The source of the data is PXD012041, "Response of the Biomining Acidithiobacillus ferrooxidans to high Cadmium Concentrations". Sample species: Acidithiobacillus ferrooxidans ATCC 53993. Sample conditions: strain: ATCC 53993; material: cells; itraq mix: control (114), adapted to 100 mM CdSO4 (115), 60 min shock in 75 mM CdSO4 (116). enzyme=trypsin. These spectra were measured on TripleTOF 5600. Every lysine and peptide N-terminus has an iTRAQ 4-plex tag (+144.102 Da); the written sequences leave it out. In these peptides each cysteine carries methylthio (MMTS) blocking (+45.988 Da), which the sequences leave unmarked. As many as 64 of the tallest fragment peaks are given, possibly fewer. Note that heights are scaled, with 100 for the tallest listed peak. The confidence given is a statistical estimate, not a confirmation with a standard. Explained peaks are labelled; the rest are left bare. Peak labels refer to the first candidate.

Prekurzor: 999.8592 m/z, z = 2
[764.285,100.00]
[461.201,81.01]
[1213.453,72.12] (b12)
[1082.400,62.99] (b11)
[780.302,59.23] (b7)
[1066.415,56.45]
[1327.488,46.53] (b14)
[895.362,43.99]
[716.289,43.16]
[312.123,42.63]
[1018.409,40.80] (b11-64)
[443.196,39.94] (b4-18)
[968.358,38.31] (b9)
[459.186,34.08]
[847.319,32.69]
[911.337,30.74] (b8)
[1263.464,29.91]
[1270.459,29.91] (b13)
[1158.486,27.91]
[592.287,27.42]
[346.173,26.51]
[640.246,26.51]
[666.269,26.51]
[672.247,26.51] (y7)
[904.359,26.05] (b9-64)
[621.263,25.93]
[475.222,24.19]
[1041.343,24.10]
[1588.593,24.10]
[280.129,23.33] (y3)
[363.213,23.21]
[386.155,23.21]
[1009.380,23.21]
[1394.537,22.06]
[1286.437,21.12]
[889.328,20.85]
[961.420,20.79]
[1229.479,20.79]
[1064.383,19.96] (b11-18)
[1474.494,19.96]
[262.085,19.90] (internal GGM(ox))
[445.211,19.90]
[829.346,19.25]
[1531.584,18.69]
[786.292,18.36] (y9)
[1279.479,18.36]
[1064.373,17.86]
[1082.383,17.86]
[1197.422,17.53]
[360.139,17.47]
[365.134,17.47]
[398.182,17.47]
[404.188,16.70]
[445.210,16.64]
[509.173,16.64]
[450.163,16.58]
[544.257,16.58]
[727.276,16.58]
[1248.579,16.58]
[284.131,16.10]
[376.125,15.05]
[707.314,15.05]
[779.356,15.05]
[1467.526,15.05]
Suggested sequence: SGGDM(ox)GDMGGGMGGMGGM(ox)GGF
Assignment confidence: low, 50%
Also possible: SGGDM(ox)GDMGGGMGGM(ox)GGMGGF - low, 40%
The site of the modification is ambiguous.
Protein's organism: Acidithiobacillus ferrooxidans
Neutral mass: 1997.704 Da